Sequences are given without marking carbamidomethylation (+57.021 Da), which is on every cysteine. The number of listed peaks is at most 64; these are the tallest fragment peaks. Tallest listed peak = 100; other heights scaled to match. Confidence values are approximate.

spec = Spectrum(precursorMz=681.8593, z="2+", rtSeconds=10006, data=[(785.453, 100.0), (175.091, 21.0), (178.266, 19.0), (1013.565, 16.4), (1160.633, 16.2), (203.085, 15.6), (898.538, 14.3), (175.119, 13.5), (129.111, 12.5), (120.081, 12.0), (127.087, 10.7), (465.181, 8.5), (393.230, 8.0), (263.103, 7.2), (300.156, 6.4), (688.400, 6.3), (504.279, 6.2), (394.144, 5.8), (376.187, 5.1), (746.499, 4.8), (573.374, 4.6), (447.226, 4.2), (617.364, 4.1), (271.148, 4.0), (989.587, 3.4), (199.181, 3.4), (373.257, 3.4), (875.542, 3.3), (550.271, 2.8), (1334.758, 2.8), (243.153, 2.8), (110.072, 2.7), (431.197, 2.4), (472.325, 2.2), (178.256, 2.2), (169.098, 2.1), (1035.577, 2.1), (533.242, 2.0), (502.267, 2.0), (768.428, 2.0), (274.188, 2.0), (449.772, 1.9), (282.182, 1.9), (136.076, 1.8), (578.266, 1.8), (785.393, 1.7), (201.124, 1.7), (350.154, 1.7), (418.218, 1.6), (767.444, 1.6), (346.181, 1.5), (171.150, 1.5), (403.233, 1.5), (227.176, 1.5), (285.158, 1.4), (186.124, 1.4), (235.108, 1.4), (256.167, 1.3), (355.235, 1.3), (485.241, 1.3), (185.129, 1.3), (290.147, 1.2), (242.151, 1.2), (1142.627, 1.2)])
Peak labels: 175.119 y1, 290.147 y2, 403.233 y3, 504.279 y4, 617.364 y5, 688.400 y6, 785.453 y7, 393.230 y7^2, 898.538 y8, 449.772 y8^2, 1013.565 y9, 1160.633 y10, 203.085 b2, 350.154 b3, 465.181 b4, 578.266 b5, 767.444 y7-H2O, 768.428 y7-NH3, 1142.627 y10-H2O, 175.091 a2, 550.271 a5, 169.098 PA internal, 185.129 AL internal, 235.108 FD-CO internal, 263.103 FD internal, 282.182 LPA internal, 376.187 FDL internal, 394.144 MFD internal, 120.081 imm. F
Call: AMFDLPALTIDR
Est. probability: 99%
Molecular formula: C61H99N15O18S
Calculated monoisotopic mass: 1361.7013 Da
Explained intensity: 70%
Organism: Rhizobium etli
Order not fixed by the main ion series: A1-M2

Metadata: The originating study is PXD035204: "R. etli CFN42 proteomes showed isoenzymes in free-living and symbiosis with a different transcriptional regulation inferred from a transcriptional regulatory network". The sample originates from Rhizobium etli CFN 42. Experimental condition: strain: CFN42; material: free-living cells; setting: free-living culture; time: 6 h growth; medium: minimal medium with ammonium chloride and succinate. The enzyme used for digestion was trypsin. Acquisition details: instrument LTQ, fragmentation HCD.